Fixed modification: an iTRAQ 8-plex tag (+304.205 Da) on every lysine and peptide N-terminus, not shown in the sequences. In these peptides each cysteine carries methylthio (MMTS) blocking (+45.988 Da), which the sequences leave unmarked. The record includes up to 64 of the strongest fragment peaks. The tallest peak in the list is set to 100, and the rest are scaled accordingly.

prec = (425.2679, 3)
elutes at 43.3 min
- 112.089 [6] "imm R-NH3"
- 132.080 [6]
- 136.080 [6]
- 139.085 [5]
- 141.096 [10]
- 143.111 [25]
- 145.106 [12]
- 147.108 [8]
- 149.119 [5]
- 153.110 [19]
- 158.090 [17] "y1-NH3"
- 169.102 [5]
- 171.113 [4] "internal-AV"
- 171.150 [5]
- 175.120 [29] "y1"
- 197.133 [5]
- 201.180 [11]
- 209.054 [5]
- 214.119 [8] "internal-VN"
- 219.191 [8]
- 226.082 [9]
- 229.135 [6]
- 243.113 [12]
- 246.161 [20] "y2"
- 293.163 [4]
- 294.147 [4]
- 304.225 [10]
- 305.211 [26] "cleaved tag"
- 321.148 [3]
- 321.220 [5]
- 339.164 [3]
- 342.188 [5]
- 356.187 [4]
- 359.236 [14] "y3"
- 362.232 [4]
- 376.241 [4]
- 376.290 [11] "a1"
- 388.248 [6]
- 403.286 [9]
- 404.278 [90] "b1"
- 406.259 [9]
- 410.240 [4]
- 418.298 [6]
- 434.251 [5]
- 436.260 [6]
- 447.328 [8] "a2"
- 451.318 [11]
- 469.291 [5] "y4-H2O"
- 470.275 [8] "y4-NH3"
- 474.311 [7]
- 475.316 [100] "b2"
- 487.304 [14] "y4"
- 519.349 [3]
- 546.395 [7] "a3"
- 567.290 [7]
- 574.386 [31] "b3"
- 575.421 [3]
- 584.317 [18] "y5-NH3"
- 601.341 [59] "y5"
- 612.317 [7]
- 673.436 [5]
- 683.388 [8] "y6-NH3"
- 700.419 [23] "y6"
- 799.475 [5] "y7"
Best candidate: VAVVNQIAR
Conf.: 0.99
Other contenders: none close
Molecular formula: C49[13C]7H100N17[15N]O15; Monoisotopic mass: 1272.7821 Da; Matched intensity: 63%; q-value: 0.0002; Organism: Homo sapiens; Residues whose order the peaks leave open: none

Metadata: The sample is from Homo sapiens. Experimental condition: strain: Calu-3; material: cells. The peptides result from digestion with trypsin. Acquisition was done on TripleTOF 5600.